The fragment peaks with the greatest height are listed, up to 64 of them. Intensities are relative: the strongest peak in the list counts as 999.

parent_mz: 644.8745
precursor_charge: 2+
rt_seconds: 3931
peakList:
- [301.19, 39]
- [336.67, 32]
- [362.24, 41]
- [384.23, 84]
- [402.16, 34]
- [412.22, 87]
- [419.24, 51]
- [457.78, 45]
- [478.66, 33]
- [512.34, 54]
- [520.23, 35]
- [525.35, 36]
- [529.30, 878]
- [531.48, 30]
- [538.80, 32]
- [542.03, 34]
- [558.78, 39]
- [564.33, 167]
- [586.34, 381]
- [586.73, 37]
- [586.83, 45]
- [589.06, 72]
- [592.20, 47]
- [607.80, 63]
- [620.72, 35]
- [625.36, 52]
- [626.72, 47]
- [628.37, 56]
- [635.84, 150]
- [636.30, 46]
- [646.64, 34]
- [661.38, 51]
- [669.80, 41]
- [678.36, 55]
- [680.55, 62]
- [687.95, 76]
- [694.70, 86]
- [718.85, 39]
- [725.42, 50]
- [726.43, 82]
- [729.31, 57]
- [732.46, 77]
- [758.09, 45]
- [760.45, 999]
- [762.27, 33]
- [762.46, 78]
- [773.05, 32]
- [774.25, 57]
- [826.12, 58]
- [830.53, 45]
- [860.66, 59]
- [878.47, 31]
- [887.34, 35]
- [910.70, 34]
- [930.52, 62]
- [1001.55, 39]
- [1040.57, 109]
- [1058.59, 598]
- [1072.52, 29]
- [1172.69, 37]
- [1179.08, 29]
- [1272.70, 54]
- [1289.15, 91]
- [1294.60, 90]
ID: FRLFPVPGSGLV, probability 99%
Modifications: none
Chemical formula: C63H97N15O14
Intensity explained: 58%
Protein: Lysosome-associated membrane glycoprotein 2 (LAMP2, P13473)
Order not shown by the fragments: F1-F4, P7-G8
Labelled peaks:
ion	m/z
internal-PGSGL	412.22
b8++	457.78
y6	529.30
b4	564.33
b11++	586.34
b11++ 13C	586.83
y7	628.37
b5	661.38
y8	725.42
a6	732.46
b6	760.45
b9	1001.55
b10-H2O	1040.57
b10	1058.59

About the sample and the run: The sample was sourced from Homo sapiens. Conditions of this sample: material: pancreatic islets; clinical group: non-diabetic donor; treatment: none (untreated); extract: HLA class I-bound peptides (W6/32 immunoprecipitation). There was no protease digestion in this experiment. The experiment used timsTOF SCP as its mass spectrometer.